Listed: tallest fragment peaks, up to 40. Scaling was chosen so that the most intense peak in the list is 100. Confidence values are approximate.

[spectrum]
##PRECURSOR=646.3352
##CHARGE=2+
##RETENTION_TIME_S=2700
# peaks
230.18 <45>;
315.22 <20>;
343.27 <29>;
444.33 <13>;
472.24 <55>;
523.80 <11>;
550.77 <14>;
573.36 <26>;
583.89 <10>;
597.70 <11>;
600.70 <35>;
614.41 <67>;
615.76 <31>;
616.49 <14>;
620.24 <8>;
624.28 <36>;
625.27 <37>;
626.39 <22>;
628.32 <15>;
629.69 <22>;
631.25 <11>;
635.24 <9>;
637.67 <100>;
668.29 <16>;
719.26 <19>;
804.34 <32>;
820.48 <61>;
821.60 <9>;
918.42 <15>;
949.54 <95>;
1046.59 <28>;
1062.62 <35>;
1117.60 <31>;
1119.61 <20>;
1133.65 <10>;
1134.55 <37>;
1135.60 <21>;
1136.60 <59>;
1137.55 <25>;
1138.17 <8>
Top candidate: (tmt)-IETAC(cam)NQAR, 99%
Modified residues: a TMT 6/10/11-plex tag on the N-terminus and carbamidomethylation on C5 | Chemical formula: C49[13C]4H91N16[15N]O18S | Precursor error: +0.4 ppm | Bonds covered: 7 of 8 | Protein match: Uncharacterized protein (PAPYR_7806, A0ABQ8UC66) | Species: Paratrimastix pyriformis
Explained peaks: 315.22 a1, 343.27 b1, 444.33 a2, 472.24 b2, 573.36 b3, 616.49 a4, 631.25 y5-NH3, 637.67 precursor-H2O^2, 719.26 y6, 804.34 b5, 820.48 y7, 821.60 y7 isotope, 918.42 b6, 949.54 y8, 1046.59 b7, 1117.60 b8

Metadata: In terms of species, the sample is from Paratrimastix pyriformis. Conditions of this sample: material: cells; tmt channels: differential centrifugation subcellular fractions (LOPIT). The digest was prepared with trypsin. Measured on Orbitrap Fusion (CID). Fragment tolerance: 0.5 m/z.